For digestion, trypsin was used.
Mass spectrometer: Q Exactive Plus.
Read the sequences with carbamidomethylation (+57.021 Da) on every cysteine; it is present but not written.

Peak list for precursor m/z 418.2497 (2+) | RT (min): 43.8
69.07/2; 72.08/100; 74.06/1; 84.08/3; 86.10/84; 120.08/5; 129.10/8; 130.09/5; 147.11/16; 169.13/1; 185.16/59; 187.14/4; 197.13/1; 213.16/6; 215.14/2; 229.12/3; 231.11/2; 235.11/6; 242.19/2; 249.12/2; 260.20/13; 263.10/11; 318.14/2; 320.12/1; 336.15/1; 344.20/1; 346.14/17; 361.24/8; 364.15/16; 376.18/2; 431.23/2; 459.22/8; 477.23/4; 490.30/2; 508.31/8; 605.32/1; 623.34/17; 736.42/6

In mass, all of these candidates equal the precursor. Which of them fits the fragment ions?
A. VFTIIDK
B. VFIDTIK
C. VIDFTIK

Answer: C
The b and y ion matches total 2 for A, 4 for B and 7 for C.

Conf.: 99%
Fragment annotation: V immonium 72.08, T immonium 74.06, K-NH3 immonium 84.08, L/I immonium 86.10, F immonium 120.08, y1-H2O+ 129.10, y1-NH3+ 130.09, y1+ 147.11, a2+ 185.16, internal-TI-CO 187.14, internal-TI-H2O 197.13, b2+ 213.16, internal-TI 215.14, internal-ID 229.12, internal-FT-H2O 231.11, internal-DF-CO 235.11, y2-H2O+ 242.19, internal-FT 249.12, y2+ 260.20, internal-DF 263.10, internal-DFT-H2O 346.14, y3+ 361.24, internal-DFT 364.15, internal-IDF 376.18, internal-IDFT 477.23, y4-H2O+ 490.30, y4+ 508.31, y5-H2O+ 605.32, y5+ 623.34, y6+ 736.42